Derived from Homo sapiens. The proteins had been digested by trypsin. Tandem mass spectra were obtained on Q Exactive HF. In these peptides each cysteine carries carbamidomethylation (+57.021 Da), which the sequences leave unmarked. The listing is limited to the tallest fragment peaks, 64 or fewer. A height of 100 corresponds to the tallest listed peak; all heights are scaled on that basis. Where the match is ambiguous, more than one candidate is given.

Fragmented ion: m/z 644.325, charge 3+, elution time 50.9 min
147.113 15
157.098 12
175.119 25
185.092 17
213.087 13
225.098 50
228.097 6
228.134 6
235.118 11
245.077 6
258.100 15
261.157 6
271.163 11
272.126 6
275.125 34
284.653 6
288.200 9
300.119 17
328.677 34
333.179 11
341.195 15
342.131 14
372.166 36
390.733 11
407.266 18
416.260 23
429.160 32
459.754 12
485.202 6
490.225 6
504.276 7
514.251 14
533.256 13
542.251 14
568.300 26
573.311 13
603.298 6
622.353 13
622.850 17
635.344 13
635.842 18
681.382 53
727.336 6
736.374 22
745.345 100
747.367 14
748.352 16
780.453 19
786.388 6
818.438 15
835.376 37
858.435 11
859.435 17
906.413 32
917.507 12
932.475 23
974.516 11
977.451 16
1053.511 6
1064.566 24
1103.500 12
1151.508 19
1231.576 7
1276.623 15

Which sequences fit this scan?
1. HHPPVLVSSAASSQAEADK (very high, 99%)

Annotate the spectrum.
147.113 [y1]; 235.118 [b4(2+)]; 272.126 [AEA internal]; 275.125 [b2]; 284.653 [b5(2+)]; 333.179 [y3]; 341.195 [b6(2+)]; 390.733 [b7(2+)]; 407.266 [PPVL internal]; 504.276 [b10-H2O(2+)]; 533.256 [y5]; 568.300 [b5]; 681.382 [b6]; 748.352 [y7]; 780.453 [b7]; 835.376 [y8]; 906.413 [y9]; 977.451 [y10]; 1151.508 [y12]

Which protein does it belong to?
Triple functional domain protein (TRIO, O75962), residues 2347 to 2365.